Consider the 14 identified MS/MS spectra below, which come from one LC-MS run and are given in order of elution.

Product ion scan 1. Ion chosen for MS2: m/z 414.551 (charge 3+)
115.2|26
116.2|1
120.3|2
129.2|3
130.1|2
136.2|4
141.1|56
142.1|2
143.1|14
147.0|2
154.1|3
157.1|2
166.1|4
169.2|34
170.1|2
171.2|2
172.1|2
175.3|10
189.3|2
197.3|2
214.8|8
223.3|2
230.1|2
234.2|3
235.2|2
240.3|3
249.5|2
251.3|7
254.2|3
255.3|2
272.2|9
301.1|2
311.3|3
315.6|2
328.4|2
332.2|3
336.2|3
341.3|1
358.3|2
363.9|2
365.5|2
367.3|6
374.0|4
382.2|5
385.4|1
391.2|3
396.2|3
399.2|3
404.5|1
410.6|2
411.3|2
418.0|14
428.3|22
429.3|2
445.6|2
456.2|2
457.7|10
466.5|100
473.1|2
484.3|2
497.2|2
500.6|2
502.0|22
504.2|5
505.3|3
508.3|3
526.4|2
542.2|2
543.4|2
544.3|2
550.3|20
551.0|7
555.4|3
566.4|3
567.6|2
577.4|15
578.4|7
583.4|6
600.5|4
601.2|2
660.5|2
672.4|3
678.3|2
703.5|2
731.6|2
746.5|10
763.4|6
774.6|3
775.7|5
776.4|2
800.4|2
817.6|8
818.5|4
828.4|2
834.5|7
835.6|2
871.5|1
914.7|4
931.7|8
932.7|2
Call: AAPAPAYGDRPR 99%
Modifications: none
Chemical formula: C54H84N18O16
Explained intensity: 51%
Neutral mass: 1240.631 Da
Fragment matches:
- 175.3: y1 +R
- 272.2: y2 +P
- 428.3: y3 +R
- 600.5: y5 +GD
- 763.4: y6 +Y
- 382.2: y6^2+
- 834.5: y7 +A
- 418.0: y7^2+
- 931.7: y8 +P
- 466.5: y8^2+
- 502.0: y9^2+ +A
- 550.3: y10^2+ +P
- 143.1: b2 +AA
- 311.3: b4 +PA
- 254.2: y2-H2O
- 411.3: y3-NH3
- 583.4: y5-NH3
- 746.5: y6-NH3
- 115.2: a2
- 457.7: y8-NH3^2+ or y8-H2O^2+
- 136.2: Imm-Y
- 429.3: y3 isotope
- 835.6: y7 isotope
- 932.7: y8 isotope

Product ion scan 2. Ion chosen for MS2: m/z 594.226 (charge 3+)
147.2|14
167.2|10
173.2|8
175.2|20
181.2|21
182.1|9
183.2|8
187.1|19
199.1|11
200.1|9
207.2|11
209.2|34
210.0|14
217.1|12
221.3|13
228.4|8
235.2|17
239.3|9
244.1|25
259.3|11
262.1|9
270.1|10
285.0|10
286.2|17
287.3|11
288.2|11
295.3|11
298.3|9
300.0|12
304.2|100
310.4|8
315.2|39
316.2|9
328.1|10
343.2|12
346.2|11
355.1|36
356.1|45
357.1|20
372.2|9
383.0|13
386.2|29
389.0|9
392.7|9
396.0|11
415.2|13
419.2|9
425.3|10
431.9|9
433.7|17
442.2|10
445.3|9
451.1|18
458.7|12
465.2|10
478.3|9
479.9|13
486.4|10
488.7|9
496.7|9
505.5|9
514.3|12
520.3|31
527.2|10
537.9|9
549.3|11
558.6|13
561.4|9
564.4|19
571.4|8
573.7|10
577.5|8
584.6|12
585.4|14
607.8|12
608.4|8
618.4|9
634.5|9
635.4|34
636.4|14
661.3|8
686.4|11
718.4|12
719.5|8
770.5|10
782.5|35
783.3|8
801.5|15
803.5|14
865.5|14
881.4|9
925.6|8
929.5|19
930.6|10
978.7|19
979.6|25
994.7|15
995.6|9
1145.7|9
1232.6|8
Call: ADQAYSSEM(+15.99)M(+15.99)DTDER 99%
Modifications: oxidation on M9 and oxidation on M10
Chemical formula: C68H105N19O33S2
Explained intensity: 29%
Neutral mass: 1779.656 Da
Fragment matches:
- 175.2: y1 +R
- 304.2: y2 +E
- 419.2: y3 +D
- 520.3: y4 +T
- 635.4: y5 +D
- 782.5: y6 +M(+15.99)
- 929.5: y7 +M(+15.99)
- 465.2: y7^2+
- 1232.6: y10 +SSE
- 187.1: b2 +AD
- 315.2: b3 +Q
- 386.2: b4 +A
- 549.3: b5 +Y
- 286.2: y2-H2O
- 618.4: b6-H2O or y5-NH3
- 636.4: y5 isotope
- 783.3: y6 isotope
- 930.6: y7 isotope

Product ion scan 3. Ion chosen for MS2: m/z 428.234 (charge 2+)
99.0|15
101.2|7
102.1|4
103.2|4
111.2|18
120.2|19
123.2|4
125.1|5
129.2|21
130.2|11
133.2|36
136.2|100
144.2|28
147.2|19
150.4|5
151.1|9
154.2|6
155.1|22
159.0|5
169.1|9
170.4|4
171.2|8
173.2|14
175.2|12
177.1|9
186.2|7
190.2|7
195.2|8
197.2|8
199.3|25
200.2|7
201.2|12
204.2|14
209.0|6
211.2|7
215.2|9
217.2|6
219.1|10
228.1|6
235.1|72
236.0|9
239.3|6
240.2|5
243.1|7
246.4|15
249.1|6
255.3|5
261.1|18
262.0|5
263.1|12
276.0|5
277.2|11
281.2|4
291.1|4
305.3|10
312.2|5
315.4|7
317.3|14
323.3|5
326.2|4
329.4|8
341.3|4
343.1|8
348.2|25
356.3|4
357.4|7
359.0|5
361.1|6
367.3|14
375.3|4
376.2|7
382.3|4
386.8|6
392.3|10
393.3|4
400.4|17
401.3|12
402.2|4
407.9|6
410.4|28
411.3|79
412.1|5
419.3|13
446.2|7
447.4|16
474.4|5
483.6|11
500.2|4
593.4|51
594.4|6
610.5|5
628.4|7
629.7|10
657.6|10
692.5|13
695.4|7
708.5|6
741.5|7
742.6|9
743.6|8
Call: YVFEAVK 99%
Modifications: none
Chemical formula: C42H62N8O11
Explained intensity: 25%
Neutral mass: 854.453 Da
Fragment matches:
- 147.2: y1 +K
- 246.4: y2 +V
- 317.3: y3 +A
- 593.4: y5 +FE
- 692.5: y6 +V
- 263.1: b2 +YV
- 410.4: b3 +F
- 610.5: b5 +EA
- 129.2: y1-H2O
- 392.3: b3-H2O
- 235.1: a2
- 382.3: a3
- 419.3: precursor-H2O^2+
- 120.2: Imm-F
- 594.4: y5 isotope

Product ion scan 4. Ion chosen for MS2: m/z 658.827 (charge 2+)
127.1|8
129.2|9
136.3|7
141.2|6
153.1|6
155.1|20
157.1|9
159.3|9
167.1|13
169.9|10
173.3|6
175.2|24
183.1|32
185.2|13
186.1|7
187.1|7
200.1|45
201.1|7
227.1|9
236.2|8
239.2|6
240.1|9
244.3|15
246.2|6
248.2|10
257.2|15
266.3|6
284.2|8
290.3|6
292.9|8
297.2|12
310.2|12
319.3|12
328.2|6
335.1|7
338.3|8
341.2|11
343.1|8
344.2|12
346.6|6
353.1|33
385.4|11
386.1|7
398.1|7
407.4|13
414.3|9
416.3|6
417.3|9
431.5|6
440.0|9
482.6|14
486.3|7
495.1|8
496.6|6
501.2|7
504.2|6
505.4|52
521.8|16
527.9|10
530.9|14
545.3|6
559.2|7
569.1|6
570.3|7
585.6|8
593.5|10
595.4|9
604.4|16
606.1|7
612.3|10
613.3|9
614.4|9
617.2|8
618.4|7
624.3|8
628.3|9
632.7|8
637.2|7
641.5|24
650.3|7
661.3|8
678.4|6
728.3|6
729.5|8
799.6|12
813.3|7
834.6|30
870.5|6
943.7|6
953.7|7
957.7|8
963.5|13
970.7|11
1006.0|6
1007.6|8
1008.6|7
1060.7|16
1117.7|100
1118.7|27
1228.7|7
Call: AQGPETEVWATK 99%
Modifications: none
Chemical formula: C58H89N15O20
Explained intensity: 37%
Neutral mass: 1315.639 Da
Fragment matches:
- 248.2: y2 +TK
- 319.3: y3 +A
- 505.4: y4 +W
- 604.4: y5 +V
- 834.6: y7 +TE
- 963.5: y8 +E
- 482.6: y8^2+
- 1060.7: y9 +P
- 530.9: y9^2+
- 1117.7: y10 +G
- 200.1: b2 +AQ
- 257.2: b3 +G
- 129.2: y1-H2O
- 1228.7: y11-NH3
- 183.1: b2-NH3
- 239.2: b3-H2O
- 240.1: b3-NH3
- 159.3: Imm-W
- 1118.7: y10 isotope

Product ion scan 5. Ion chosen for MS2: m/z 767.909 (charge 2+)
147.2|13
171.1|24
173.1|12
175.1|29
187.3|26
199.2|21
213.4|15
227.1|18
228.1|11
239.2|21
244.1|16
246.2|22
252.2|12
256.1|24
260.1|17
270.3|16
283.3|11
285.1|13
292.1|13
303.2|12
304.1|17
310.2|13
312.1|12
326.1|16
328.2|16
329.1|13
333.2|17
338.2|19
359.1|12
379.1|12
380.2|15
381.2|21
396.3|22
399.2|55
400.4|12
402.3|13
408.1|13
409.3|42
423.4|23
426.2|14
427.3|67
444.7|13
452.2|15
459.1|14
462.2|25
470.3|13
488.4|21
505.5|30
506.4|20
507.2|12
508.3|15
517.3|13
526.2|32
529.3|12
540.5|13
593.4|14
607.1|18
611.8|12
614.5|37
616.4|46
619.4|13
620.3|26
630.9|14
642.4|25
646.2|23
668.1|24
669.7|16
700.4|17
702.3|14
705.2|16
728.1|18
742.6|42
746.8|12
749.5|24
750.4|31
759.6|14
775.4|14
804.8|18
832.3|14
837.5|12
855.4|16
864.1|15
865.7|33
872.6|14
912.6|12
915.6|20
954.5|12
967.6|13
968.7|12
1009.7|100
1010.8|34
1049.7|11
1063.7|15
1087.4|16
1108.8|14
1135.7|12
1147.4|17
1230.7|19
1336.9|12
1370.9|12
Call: (-17.03)-QESVVPAVKPGESPK 99%
Modifications: cyclisation to pyroglutamate on the N-terminus
Chemical formula: C68H111N17O23
Explained intensity: 30%
Neutral mass: 1533.803 Da
Fragment matches:
- 147.2: y1 +K
- 244.1: y2 +P
- 517.3: y5 +GES
- 614.5: y6 +P
- 742.6: y7 +K
- 912.6: y9 +AV
- 1009.7: y10 +P
- 505.5: y10^2+
- 1108.8: y11 +V
- 328.2: b3 +(-17.03)-QES
- 427.3: b4 +V
- 526.2: b5 +V
- 310.2: b3-H2O
- 409.3: b4-H2O
- 508.3: b5-H2O
- 775.4: b8-H2O
- 1370.9: b14-H2O
- 399.2: a4
- 1010.8: y10 isotope

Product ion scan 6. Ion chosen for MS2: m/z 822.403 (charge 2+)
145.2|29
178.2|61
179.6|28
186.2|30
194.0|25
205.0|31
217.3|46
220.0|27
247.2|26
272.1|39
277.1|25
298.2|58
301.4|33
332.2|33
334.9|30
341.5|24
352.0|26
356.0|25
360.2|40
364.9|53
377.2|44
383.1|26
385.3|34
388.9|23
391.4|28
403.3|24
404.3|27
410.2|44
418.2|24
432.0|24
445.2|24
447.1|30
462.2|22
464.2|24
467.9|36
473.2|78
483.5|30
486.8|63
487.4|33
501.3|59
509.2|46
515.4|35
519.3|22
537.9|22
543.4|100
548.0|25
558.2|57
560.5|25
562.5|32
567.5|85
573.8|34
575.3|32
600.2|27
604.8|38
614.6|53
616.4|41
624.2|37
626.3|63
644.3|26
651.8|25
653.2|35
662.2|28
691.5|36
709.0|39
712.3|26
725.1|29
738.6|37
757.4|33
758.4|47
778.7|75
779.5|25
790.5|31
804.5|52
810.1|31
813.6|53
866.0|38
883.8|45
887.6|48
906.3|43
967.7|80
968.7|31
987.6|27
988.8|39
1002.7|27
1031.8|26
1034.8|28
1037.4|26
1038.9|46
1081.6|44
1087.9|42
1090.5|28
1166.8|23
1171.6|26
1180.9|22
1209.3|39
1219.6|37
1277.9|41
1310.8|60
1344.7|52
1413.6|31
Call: AMMGATNPANAAPGTIR 90%
Modifications: none
Chemical formula: C67H114N22O22S2
Explained intensity: 13%
Neutral mass: 1642.791 Da
Fragment matches:
- 543.4: y5
- 614.6: y6 +A
- 967.7: y10
- 1081.6: y11 +N
- 1310.8: y14 +GAT
- 391.4: b4
- 462.2: b5 +A
- 813.6: precursor-H2O^2+
- 968.7: y10 isotope

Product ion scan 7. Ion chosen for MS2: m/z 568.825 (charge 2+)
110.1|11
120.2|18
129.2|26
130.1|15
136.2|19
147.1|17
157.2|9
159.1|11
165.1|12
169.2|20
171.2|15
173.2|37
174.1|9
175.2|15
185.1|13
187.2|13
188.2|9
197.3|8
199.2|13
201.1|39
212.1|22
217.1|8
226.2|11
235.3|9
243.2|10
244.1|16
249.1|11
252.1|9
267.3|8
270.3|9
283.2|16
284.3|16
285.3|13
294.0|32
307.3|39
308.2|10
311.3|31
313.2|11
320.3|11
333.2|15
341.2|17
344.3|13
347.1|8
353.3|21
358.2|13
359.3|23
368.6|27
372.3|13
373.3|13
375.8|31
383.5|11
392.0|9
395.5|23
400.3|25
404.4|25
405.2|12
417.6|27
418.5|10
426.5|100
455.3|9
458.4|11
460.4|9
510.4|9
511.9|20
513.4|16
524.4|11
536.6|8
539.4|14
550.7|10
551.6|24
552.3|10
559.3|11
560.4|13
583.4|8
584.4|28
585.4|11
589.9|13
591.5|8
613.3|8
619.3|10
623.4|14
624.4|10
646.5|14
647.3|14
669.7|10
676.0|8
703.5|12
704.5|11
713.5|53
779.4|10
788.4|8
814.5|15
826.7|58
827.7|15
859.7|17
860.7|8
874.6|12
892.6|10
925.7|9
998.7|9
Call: NPVLEALPAGR 99%
Modifications: none
Chemical formula: C50H85N15O15
Explained intensity: 19%
Neutral mass: 1135.635 Da
Fragment matches:
- 175.2: y1 +R
- 400.3: y4 +PAG
- 513.4: y5 +L
- 584.4: y6 +A
- 713.5: y7 +E
- 826.7: y8 +L
- 925.7: y9 +V
- 212.1: b2 +NP
- 311.3: b3 +V
- 157.2: y1-H2O
- 283.2: a3
- 585.4: y6 isotope
- 827.7: y8 isotope

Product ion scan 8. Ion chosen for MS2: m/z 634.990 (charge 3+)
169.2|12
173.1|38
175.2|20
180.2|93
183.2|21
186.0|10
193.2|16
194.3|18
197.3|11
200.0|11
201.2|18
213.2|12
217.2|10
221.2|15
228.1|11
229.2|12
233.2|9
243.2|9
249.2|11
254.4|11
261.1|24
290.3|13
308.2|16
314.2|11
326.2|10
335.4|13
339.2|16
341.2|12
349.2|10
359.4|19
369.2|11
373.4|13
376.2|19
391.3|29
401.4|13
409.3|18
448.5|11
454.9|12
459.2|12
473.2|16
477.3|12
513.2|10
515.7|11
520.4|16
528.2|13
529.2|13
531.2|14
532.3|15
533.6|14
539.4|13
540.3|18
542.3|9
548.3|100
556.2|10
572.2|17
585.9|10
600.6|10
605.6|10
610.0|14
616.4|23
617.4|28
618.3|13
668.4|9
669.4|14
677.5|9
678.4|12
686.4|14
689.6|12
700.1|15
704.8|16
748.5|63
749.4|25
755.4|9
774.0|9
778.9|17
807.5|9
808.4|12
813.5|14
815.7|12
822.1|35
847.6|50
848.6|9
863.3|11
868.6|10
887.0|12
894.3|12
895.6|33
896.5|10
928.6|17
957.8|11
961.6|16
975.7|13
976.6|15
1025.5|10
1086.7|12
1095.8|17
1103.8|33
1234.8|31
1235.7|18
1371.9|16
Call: IM(+15.99)SAIHMQQVAEPYIR 99%
Modifications: oxidation on M2
Chemical formula: C83H135N23O24S2
Explained intensity: 35%
Neutral mass: 1901.948 Da
Fragment matches:
- 175.2: y1 +R
- 548.3: y4 +PYI
- 677.5: y5 +E
- 748.5: y6 +A
- 847.6: y7 +V
- 975.7: y8 +Q
- 1103.8: y9 +Q
- 1234.8: y10 +M
- 1371.9: y11 +H
- 686.4: y11^2+
- 822.1: y14^2+ +SAI
- 895.6: y15^2+ +M(+15.99)
- 261.1: b2 +IM(+15.99)
- 532.3: b5 +SAI
- 669.4: b6 +H
- 335.4: b6^2+
- 928.6: b8 +MQ
- 678.4: b12^2+
- 808.4: b14^2+ +PY
- 243.2: b2-H2O
- 233.2: a2
- 749.4: y6 isotope
- 848.6: y7 isotope
- 1235.7: y10 isotope

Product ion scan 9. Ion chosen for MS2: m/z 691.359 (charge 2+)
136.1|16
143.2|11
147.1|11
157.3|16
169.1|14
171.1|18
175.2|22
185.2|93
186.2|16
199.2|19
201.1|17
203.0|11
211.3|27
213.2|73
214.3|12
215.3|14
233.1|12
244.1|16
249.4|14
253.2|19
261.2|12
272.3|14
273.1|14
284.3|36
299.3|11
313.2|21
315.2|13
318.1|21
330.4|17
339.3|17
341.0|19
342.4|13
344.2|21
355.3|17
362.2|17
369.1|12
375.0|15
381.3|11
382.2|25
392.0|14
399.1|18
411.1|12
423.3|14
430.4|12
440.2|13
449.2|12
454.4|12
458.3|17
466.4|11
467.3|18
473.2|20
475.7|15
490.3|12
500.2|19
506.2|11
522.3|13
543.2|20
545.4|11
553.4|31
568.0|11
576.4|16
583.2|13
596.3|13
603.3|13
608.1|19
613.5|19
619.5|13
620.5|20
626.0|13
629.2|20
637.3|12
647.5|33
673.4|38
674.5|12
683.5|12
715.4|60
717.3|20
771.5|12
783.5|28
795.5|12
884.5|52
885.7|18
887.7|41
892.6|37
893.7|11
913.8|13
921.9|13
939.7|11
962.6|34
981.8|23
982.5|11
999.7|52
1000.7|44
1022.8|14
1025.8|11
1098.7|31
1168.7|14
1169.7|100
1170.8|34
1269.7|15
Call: LVAVDTYSNFPR 99%
Modifications: none
Chemical formula: C63H96N16O19
Explained intensity: 30%
Neutral mass: 1380.703 Da
Fragment matches:
- 175.2: y1 +R
- 272.3: y2 +P
- 620.5: y5 +SNF
- 783.5: y6 +Y
- 884.5: y7 +T
- 999.7: y8 +D
- 1098.7: y9 +V
- 1169.7: y10 +A
- 213.2: b2 +LV
- 284.3: b3 +A
- 982.5: y8-NH3
- 185.2: a2
- 355.3: a4
- 136.1: Imm-Y
- 885.7: y7 isotope
- 1170.8: y10 isotope

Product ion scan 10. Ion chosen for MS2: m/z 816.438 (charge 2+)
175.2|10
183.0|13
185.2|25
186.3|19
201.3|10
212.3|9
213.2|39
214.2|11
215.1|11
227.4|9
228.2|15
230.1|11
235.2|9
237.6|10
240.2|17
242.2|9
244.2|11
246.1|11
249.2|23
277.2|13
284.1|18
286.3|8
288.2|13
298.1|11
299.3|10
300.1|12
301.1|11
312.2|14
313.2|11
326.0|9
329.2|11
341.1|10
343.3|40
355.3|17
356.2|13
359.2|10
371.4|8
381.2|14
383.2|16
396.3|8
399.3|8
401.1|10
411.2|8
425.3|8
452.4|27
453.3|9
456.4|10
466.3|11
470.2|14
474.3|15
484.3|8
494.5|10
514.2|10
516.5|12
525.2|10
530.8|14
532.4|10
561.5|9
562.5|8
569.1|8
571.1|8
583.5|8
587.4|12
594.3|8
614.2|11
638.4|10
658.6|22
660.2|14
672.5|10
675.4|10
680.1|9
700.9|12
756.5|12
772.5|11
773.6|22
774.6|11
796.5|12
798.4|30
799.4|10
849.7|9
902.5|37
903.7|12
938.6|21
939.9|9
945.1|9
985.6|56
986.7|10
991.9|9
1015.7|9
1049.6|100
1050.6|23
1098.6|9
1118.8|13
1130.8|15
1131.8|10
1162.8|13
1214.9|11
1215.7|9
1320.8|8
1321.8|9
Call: VIVASIPEM(+15.99)TSAELR 99%
Modifications: oxidation on M9
Chemical formula: C70H122N18O24S
Explained intensity: 24%
Neutral mass: 1630.861 Da
Fragment matches:
- 175.2: y1 +R
- 288.2: y2 +L
- 1049.6: y9
- 1162.8: y10 +I
- 1320.8: y12 +AS
- 213.2: b2 +VI
- 312.2: b3 +V
- 383.2: b4 +A
- 583.5: b6 +SI
- 452.4: b5-H2O
- 185.2: a2
- 355.3: a4
- 470.2: b5 or y4-H2O
- 453.3: b5-H2O isotope
- 1050.6: y9 isotope

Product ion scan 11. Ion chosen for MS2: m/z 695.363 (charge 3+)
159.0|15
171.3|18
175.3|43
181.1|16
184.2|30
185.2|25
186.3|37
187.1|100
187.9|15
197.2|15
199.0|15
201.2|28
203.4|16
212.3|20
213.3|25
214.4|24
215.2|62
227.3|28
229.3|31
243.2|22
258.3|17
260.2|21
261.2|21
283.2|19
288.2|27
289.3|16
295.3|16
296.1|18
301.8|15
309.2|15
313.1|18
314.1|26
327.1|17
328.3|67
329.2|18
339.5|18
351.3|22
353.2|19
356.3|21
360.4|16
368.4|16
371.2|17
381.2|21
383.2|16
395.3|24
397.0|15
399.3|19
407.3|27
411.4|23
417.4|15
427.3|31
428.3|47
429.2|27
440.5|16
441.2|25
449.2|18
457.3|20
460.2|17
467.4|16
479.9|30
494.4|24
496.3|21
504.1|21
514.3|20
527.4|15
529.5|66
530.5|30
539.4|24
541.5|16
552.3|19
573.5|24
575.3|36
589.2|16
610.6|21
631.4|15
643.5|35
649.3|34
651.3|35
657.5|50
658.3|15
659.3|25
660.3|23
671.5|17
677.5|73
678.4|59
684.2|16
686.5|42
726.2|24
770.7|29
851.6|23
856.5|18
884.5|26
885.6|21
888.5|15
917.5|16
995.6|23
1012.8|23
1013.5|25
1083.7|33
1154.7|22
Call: DVLVSTEWAAQNLQTPGVR 99%
Modifications: none
Chemical formula: C91H146N26O30
Explained intensity: 24%
Neutral mass: 2083.067 Da
Fragment matches:
- 175.3: y1 +R
- 428.3: y4 +PGV
- 529.5: y5 +T
- 657.5: y6 +Q
- 1083.7: y10
- 1154.7: y11 +A
- 215.2: b2 +DV
- 328.3: b3 +L
- 427.3: b4 +V
- 514.3: b5 +S
- 197.2: b2-H2O
- 187.1: a2
- 530.5: y5 isotope
- 658.3: y6 isotope

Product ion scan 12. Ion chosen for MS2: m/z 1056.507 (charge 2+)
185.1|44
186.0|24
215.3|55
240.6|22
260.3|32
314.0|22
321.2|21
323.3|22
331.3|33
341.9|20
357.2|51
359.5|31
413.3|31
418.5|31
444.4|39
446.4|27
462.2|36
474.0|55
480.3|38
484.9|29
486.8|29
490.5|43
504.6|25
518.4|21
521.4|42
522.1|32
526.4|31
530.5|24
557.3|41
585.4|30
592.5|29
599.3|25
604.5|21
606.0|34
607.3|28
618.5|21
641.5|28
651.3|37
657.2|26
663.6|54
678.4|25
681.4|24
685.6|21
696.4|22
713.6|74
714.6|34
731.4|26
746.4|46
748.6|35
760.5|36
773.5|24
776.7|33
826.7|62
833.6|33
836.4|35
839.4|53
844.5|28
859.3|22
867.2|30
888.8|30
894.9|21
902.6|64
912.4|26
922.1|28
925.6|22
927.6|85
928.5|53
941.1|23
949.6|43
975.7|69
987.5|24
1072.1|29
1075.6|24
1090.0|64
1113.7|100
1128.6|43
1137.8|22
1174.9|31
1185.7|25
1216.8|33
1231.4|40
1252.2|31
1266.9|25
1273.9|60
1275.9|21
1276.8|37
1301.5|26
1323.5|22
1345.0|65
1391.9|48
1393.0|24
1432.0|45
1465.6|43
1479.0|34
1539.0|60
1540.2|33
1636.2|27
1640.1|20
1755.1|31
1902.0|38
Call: DVGSNTFDYWTINNQPIK 99%
Modifications: none
Chemical formula: C95H138N24O31
Explained intensity: 23%
Neutral mass: 2110.999 Da
Fragment matches:
- 260.3: y2 +IK
- 713.6: y6
- 826.7: y7 +I
- 927.6: y8 +T
- 1113.7: y9 +W
- 1276.8: y10 +Y
- 1391.9: y11 +D
- 1539.0: y12 +F
- 1640.1: y13 +T
- 949.6: y16^2+ +GSN
- 215.3: b2 +DV
- 836.4: b8
- 1185.7: b10 +YW
- 696.4: y11^2+ or y6-NH3
- 714.6: y6 isotope
- 928.5: y8 isotope
- 1393.0: y11 isotope

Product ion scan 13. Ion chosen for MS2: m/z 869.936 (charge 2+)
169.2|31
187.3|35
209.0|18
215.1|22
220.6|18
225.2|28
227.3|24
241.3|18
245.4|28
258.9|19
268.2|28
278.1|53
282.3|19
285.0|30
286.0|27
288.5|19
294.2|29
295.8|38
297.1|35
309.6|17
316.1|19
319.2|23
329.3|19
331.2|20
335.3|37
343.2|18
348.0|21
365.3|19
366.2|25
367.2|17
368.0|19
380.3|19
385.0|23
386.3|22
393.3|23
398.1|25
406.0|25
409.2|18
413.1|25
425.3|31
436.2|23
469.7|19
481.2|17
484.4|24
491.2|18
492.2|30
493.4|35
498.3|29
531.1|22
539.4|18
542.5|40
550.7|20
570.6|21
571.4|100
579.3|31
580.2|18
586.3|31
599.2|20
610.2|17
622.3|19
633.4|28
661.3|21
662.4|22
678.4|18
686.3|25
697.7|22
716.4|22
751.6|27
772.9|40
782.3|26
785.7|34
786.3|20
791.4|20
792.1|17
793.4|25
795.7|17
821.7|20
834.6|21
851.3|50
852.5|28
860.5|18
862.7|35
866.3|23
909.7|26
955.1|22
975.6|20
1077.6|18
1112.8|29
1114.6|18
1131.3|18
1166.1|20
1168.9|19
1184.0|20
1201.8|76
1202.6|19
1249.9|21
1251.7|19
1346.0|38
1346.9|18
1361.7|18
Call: GGYFISLDTVDPVAER 90%
Modifications: none
Chemical formula: C78H119N19O26
Explained intensity: 14%
Neutral mass: 1737.857 Da
Fragment matches:
- 571.4: y5
- 686.3: y6 +D
- 785.7: y7 +V
- 1114.6: y10 +LDT
- 1201.8: y11 +S
- 278.1: b3 +GGY
- 425.3: b4 +F
- 1202.6: y11 isotope

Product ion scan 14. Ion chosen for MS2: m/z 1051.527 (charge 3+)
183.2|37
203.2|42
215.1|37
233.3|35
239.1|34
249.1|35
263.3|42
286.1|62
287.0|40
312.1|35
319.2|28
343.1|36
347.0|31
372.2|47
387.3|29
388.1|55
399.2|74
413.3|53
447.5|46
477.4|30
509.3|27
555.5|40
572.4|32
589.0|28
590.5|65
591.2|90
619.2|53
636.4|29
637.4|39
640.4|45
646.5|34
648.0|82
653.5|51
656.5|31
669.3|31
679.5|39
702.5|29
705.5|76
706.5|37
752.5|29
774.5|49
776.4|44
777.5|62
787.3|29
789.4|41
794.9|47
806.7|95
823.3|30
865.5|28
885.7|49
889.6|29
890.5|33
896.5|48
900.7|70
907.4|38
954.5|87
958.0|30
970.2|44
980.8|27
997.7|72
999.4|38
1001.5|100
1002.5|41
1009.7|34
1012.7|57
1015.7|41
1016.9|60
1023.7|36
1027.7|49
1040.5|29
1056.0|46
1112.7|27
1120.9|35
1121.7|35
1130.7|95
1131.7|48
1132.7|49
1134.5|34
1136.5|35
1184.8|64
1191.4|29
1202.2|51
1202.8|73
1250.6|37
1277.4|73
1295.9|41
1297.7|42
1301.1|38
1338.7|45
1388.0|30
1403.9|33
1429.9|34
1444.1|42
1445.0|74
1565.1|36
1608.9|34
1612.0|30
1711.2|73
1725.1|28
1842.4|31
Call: VYVPHGMNVQVAEGEVIEAGALLADASEGAR 90%
Modifications: none
Chemical formula: C136H218N38O46S
Explained intensity: 18%
Neutral mass: 3151.559 Da
Fragment matches:
- 590.5: y6
- 705.5: y7 +D
- 776.4: y8 +A
- 889.6: y9 +L
- 1130.7: y12 +GAL
- 1444.1: y15 +IEA
- 1250.6: y25^2+
- 263.3: b2 +VY
- 653.5: b6
- 997.7: b9 +MNV
- 1295.9: b12 +QVA
- 1040.5: b20^2+
- 1132.7: b22^2+ +AL
- 1112.7: y12-H2O
- 980.8: b9-NH3
- 706.5: y7 isotope
- 1131.7: y12 isotope

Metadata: Digestion protease: trypsin. Peptides were fragmented with HCD. Fragment tolerance: 0.5 m/z.